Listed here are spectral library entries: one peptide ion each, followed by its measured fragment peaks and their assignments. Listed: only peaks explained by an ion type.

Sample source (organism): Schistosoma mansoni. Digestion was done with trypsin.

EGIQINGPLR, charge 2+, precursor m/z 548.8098
84.045	12	immonium E-H2O
86.097	100	immonium L/I
87.055	3	immonium N
101.071	13	immonium Q
102.055	5	a1
112.087	3	immonium R-NH3
143.118	6	internal GI-CO
169.060	5	b2-H2O
171.113	3	internal GI
175.118	20	y1
187.071	10	b2
228.133	3	internal IN
242.149	6	internal IQ
282.144	7	b3-H2O
288.202	3	y2
299.171	6	internal GIQ
368.229	3	y3-NH3
385.256	3	y3
410.201	4	b4-H2O
425.248	4	y4-NH3
442.276	13	y4
539.294	8	y5-NH3
556.320	29	y5
652.380	3	y6-NH3
669.404	26	y6
780.436	10	y7-NH3
797.461	20	y7
ID confidence: near certain, 99%

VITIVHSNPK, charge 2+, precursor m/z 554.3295
84.081	35	immonium K-NH3
86.097	100	immonium L/I
110.071	34	immonium H
129.102	46	y1-H2O
130.086	33	y1-NH3
147.112	32	y1
185.165	33	a2
213.159	11	b2
244.165	14	y2
296.196	6	b3-H2O
445.243	6	y4
582.292	16	y5
681.365	17	y6
895.500	10	y8
ID confidence: near certain, 99%